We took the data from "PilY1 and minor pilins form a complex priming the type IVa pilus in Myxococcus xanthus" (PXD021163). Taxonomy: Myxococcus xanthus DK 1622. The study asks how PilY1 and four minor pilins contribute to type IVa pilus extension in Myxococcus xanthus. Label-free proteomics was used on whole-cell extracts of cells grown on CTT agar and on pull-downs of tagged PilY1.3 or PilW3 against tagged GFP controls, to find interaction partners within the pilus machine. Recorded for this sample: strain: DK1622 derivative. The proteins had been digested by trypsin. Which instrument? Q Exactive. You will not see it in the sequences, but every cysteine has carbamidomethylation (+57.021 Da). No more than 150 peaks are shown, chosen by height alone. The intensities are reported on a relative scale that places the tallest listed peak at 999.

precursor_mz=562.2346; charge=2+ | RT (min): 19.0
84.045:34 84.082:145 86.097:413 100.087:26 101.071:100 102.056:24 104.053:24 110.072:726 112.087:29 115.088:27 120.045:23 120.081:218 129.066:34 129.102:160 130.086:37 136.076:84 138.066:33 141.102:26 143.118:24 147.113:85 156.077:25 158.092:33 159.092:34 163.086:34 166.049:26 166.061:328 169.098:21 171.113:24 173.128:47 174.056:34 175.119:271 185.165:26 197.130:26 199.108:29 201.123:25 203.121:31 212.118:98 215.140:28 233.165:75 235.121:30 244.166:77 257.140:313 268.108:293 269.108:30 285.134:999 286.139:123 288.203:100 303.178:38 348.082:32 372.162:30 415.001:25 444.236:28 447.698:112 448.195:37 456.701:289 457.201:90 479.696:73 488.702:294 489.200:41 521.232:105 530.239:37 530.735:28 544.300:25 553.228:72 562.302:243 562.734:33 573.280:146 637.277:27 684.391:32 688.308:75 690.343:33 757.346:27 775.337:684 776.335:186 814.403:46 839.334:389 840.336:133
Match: FHSDEWM(+15.99)R (prob. 99%)
PTMs: oxidation on M7 | Precursor error: -0.6 ppm | Intensity explained: 61% | Bonds covered: 5 of 7 | Taxon: Myxococcus xanthus | Observed mass: 1122.455 Da
Ions assigned:
  175.12 y1
  637.28 y4
  839.33 y6
  488.70 y7^2+
  285.13 b2
  372.16 b3
  158.09 y1-NH3
  444.24 y3-CH4SO
  573.28 y4-CH4SO
  688.31 y5-CH4SO
  775.34 y6-CH4SO
  456.70 y7-CH4SO^2+
  479.70 y7-H2O^2+
  257.14 a2
  530.24 precursor-CH4SO^2+
  553.23 precursor-H2O^2+
  84.05 E-H2O immonium
  102.06 E immonium
  104.05 M immonium
  110.07 H immonium
  112.09 R-NH3 immonium
  120.08 F immonium
  159.09 W immonium
  286.14 b2 13C
  457.20 y7-CH4SO^2+ 13C
  489.20 y7^2+ 13C
  530.74 precursor-CH4SO^2+ 13C
  776.34 y6-CH4SO 13C
  840.34 y6 13C